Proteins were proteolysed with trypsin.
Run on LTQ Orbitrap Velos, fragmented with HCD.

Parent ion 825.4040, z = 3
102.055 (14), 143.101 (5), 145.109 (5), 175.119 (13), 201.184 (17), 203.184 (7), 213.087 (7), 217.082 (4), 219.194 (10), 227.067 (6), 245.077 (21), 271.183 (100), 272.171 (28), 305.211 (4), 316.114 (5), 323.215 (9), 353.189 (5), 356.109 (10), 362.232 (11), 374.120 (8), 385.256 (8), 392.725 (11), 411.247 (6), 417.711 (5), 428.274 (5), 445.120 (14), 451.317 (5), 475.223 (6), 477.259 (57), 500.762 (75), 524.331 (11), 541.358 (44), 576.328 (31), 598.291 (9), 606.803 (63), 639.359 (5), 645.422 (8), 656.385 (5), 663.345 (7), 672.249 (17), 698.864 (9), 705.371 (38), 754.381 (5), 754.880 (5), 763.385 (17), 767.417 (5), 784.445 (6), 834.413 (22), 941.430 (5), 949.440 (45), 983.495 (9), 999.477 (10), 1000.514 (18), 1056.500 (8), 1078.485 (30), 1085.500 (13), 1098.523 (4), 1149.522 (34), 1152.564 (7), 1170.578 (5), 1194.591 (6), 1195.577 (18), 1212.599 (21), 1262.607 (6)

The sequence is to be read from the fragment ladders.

In neutral form, the 3+ precursor at m/z 825.4040 has a mass of 2473.190 Da.

We read the y series from the C-terminus, starting from water plus a proton (19.018):
y1 175.119: +156.101 = R
y2 272.171: +97.052 = P
y3 428.274: +156.103 = R
y4 541.358: +113.084 = L/I
y5 656.385: +115.027 = D
y6 784.445: +128.060 = Q
y8 1000.514: +216.069 = perhaps D + T, or E + S (order unknown)
y10 1212.599: +212.085 = perhaps D + P (order unknown)
Subtracting the last y ion from MH+: 1261.60 = an unread stretch

b series, N-terminal residue first, counted from a proton (1.007):
b1 362.232: +361.225 = G with the terminal +304.21
b2 477.259: +115.027 = D
b3 576.328: +99.069 = V
b4 705.371: +129.043 = E
b5 834.413: +129.042 = E
b6 949.440: +115.027 = D
b7 1078.485: +129.045 = E
b8 1149.522: +71.037 = A
b9 1262.607: +113.085 = L/I

The steps fix [+304.2054]-GDVEEDEAL{212.085}{216.069}QDLRPR, where a mass stands for residues that they leave open. Read L as L or I.

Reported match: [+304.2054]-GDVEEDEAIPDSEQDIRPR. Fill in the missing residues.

212.085 Da is PD, whose residues add up to 212.080.
216.069 Da is SE, whose residues add up to 216.075.
Calculated mass 2473.188 Da; observed 2473.190 Da.

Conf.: confident, 99%
Ions assigned:
102.055: E immonium
175.119: y1
213.087: int(PD)
217.082: int(SE)
227.067: int(ED-18)
245.077: int(ED)
271.183: y4^2+
272.171: y2
305.211: tag ion
316.114: int(DEA)
356.109: int(EED-18)
362.232: b1
374.120: int(EED)
392.725: y6^2+
411.247: y3-17
428.274: y3
477.259: b2
500.762: y8^2+
524.331: y4-17
541.358: y4
576.328: b3
598.291: y10-17^2+
606.803: y10^2+
639.359: y5-17
656.385: y5
663.345: y11^2+
672.249: int(PDSEQD)
698.864: y12^2+
705.371: b4
754.381: y13-18^2+
754.880: y13-18^2+ M+1
763.385: y13^2+
767.417: y6-17
784.445: y6
834.413: b5
941.430: y16-17^2+
949.440: b6
983.495: y8-17
999.477: y17^2+
1000.514: y8
1078.485: b7
1098.523: y9-17
1149.522: b8
1194.591: y10-18
1195.577: y10-17
1212.599: y10
1262.607: b9